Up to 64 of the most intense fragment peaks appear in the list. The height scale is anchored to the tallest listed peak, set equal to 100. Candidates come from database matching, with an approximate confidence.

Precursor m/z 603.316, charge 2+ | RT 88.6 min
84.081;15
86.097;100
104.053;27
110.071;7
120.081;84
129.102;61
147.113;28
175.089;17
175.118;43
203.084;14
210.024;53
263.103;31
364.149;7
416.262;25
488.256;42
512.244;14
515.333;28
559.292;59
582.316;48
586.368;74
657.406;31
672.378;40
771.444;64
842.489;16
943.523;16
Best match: FDTANAAVVAAR (almost certain, 99%)
Mods: none | Matched intensity: 44% | Backbone bonds with an ion: 8 of 11 | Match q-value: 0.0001 | Species: Pseudomonas putida
Peak annotations: [(120.081, "Imm-F"), (586.368, "y6"), (771.444, "y8"), (175.118, "y1"), (263.103, "b2"), (657.406, "y7"), (515.333, "y5"), (416.262, "y4"), (842.489, "y9"), (943.523, "y10"), (364.149, "b3")]

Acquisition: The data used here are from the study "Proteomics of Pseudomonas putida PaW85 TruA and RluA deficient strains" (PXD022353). This sample is of Pseudomonas putida KT2440 origin. Sample conditions: strain: PaW85 (KT2440 isogenic); material: whole cells; genotype: truA deletion; medium: M9 glucose + casamino acids; time: mid-log phase. Digestion enzyme: trypsin. Instrument | LTQ Orbitrap XL.